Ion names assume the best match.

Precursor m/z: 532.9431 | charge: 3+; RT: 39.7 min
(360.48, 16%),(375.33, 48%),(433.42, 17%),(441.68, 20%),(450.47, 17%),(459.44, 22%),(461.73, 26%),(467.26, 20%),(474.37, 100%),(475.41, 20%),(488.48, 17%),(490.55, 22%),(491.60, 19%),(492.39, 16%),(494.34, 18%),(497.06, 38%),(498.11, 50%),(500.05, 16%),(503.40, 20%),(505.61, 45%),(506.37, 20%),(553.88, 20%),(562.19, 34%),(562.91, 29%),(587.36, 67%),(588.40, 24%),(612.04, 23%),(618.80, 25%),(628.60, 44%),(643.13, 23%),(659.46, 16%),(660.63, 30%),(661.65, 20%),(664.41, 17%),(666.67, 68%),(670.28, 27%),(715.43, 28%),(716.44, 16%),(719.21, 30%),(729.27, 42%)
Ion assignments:
375.33: y4
474.37: y5
587.36: y6
715.43: y7
494.34: b4
719.21: b6
360.48: b6^2
441.68: b7^2
505.61: b8^2
562.19: b9^2
612.04: b10^2
475.41: y5 iso1
588.40: y6 iso1
716.44: y7 iso1
Possible identities:
* INHEPQYQIVGGNK	very high
Modified residues: none
Monoisotopic mass: 1595.8056 Da
Error: +1.2 ppm
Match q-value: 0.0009
Order not shown by the fragments: I1-E4, P5-Q6, G11-K14

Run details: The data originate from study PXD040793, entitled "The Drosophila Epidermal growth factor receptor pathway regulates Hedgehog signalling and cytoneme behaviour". The origin of the sample is Drosophila melanogaster. Recorded for this sample: material: whole larvae; genotype: act-Gal4, Gal80ts > UAS-Ihog-RFP; treatment: RFP-Trap pull-down of Ihog-RFP; time: 18 h transgene expression; extract: RFP-Trap immunoprecipitate. The peptides come from proteins digested with trypsin. Fragmentation was carried out by CID, with LTQ Orbitrap Velos as the instrument. The fragment scans are low resolution (about ±0.5 m/z).